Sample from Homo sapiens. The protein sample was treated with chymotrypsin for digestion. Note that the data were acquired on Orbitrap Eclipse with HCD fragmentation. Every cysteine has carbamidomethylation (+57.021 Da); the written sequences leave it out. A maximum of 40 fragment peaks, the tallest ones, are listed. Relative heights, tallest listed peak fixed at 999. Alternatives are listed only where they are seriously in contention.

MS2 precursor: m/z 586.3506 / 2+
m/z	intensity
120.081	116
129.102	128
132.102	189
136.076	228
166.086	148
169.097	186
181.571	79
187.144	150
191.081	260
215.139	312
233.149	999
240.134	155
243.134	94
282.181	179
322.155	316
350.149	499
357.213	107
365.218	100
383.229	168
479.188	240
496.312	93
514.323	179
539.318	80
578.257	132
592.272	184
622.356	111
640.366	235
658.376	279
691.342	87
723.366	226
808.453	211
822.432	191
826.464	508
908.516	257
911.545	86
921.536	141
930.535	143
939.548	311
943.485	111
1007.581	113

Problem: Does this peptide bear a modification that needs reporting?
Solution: No.

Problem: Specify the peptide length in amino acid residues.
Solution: Peptide length = 11 residues.

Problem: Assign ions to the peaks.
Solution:
132.102  y1
233.149  y2
514.323  y5
357.213  b3
658.376  b6
826.464  b8
939.548  b9
215.139  y2-H2O
496.312  y5-H2O
240.134  b2-H2O
640.366  b6-H2O
808.453  b8-H2O
921.536  b9-H2O
169.097  internal-PA
282.181  internal-LPA
383.229  internal-TLPA

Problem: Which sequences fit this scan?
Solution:
* EKVSTLPAITL	0.99

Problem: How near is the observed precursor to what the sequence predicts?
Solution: Calculation gives m/z 586.3503, hence an error of +0.6 ppm.

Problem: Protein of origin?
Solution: Cathepsin D (CTSD, P07339), residues 330 to 340.

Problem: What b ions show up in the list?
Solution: b3, b6, b8 and b9.

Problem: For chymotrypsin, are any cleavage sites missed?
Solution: No missed cleavages.